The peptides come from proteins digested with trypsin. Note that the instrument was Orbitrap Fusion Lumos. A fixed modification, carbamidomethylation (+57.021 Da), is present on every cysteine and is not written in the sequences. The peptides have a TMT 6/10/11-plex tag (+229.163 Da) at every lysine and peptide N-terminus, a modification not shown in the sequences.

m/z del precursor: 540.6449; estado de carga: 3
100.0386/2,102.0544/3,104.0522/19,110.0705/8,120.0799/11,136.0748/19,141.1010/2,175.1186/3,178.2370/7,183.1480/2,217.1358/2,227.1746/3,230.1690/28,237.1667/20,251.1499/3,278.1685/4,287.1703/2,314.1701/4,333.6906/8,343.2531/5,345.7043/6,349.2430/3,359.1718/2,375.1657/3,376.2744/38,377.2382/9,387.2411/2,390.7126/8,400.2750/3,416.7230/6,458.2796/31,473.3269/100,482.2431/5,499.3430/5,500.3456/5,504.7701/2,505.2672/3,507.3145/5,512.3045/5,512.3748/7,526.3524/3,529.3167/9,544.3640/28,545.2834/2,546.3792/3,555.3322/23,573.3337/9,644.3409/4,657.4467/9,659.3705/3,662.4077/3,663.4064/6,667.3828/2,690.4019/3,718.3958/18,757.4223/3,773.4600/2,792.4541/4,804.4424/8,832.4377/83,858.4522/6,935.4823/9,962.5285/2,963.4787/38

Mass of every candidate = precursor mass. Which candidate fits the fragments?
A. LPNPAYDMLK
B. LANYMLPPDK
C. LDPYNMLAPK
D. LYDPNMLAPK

Result: C, LDPYNMLAPK.

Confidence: 99%
Peaks accounted for: 473.33: y2, 832.44: b5, 376.27: y1, 963.48: b6, 458.28: b2, 230.17: cleaved tag, 544.36: y3, 555.33: b3, 237.17: y2++, 136.07: imm. Y, 104.05: imm. M, 718.40: b4, 657.45: y4, 935.48: a6, 804.44: a5, 343.25: b1, 690.40: a4, 375.17: internal PYN, 526.35: y3-H2O, 359.17: internal NML